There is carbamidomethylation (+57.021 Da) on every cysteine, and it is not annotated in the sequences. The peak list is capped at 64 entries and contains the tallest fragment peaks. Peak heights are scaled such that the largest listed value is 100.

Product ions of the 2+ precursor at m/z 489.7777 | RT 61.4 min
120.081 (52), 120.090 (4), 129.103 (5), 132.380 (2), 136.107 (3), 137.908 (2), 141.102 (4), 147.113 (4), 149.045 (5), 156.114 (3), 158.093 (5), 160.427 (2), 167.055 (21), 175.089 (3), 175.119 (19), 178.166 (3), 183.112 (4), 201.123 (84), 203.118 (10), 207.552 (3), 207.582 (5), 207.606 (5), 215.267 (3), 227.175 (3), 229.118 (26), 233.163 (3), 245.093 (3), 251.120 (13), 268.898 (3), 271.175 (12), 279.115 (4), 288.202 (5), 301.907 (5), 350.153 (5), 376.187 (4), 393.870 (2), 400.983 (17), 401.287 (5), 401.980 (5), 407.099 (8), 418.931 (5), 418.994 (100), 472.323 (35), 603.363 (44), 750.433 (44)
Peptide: DLFMAILR (prob. 0.99)
Modified residues: none
Molecular formula: C45H75N11O11S
Explained intensity: 60%
Bonds covered: 6 of 7
Neutral mass: 977.541 Da
Order taken from the database: D1-L2
Identified fragments: 175.119 y1+; 288.202 y2+; 401.287 y3+; 472.323 y4+; 603.363 y5+; 750.433 y6+; 229.118 b2+; 376.187 b3+; 158.093 y1-NH3+; 271.175 y2-NH3+; 201.123 a2+; 227.175 internal-IL; 251.120 internal-FM-CO; 279.115 internal-FM; 350.153 internal-FMA; 120.081 immonium F

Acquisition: The sample was digested using trypsin. Spectra were recorded on Q Exactive using HCD fragmentation.